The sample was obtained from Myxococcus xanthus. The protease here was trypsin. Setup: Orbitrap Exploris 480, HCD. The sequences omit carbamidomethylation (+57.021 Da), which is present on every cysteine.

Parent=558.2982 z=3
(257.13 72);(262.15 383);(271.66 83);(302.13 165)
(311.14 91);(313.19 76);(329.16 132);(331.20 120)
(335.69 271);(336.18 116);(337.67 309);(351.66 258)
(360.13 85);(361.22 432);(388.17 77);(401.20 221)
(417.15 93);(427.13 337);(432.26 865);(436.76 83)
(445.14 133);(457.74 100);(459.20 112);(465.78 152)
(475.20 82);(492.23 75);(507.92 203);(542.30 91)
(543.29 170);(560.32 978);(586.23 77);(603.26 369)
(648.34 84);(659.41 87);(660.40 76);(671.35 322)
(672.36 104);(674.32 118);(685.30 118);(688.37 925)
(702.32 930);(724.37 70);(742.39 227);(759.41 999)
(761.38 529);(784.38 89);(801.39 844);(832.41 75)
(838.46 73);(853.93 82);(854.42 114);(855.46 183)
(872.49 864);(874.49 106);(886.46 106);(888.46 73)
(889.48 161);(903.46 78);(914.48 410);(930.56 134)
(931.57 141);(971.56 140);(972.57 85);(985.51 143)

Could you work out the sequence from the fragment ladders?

The 3+ precursor at m/z 558.2982 corresponds to a neutral mass of 1671.873 Da.

y-ion series, C-terminus onward, starting at 19.018 (water plus a proton):
y2 262.15: +243.13 = a mass that would fit D + K, or R + S
y3 361.22: +99.07 = V
y4 432.26: +71.04 = A
y5 560.32: +128.06 = Q
y6 688.37: +128.05 = Q
y7 759.41: +71.04 = A
y8 872.49: +113.08 = L/I
y9 971.56: +99.07 = V
From the last y ion to the intact peptide (MH+): 701.32 = a gap of unknown composition

Reading the b ions from the N-terminus, with a proton (1.007) as the start:
b? 475.20: +474.19 = a gap of unknown composition
b? 603.26: +128.06 = Q
b? 702.32: +99.06 = V
b? 801.39: +99.07 = V
b? 914.48: +113.09 = L/I
b? 985.51: +71.03 = A

What the steps support is [474.19]QVVLAQQAV[243.13]; they leave the rest open. L stands for leucine or isoleucine, which have the same mass.

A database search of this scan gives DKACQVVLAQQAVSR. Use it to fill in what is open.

474.19 Da is DKAC[Carbamidomethyl], whose residues add up to 474.190.
243.13 Da is SR, whose residues add up to 243.133.
Whole peptide: calculated 1671.873 Da, measured 1671.873.

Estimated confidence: 0.99
Assignments:
m/z 257.13: int. QQ
m/z 262.15: y2
m/z 271.66: y5-H2O++
m/z 302.13: b5++
m/z 313.19: int. LAQ
m/z 335.69: y6-H2O++
m/z 351.66: b6++
m/z 360.13: int. ACQ
m/z 361.22: y3
m/z 388.17: int. CQV
m/z 401.20: b7++
m/z 432.26: y4
m/z 459.20: int. ACQV
m/z 475.20: b4
m/z 542.30: y5-H2O
m/z 543.29: y5-NH3
m/z 560.32: y5
m/z 586.23: b5-NH3
m/z 603.26: b5
m/z 671.35: y6-NH3
m/z 685.30: b6-NH3
m/z 688.37: y6
m/z 702.32: b6
m/z 742.39: y7-NH3
m/z 759.41: y7
m/z 801.39: b7
m/z 855.46: y8-NH3
m/z 872.49: y8
m/z 914.48: b8
m/z 971.56: y9
m/z 985.51: b9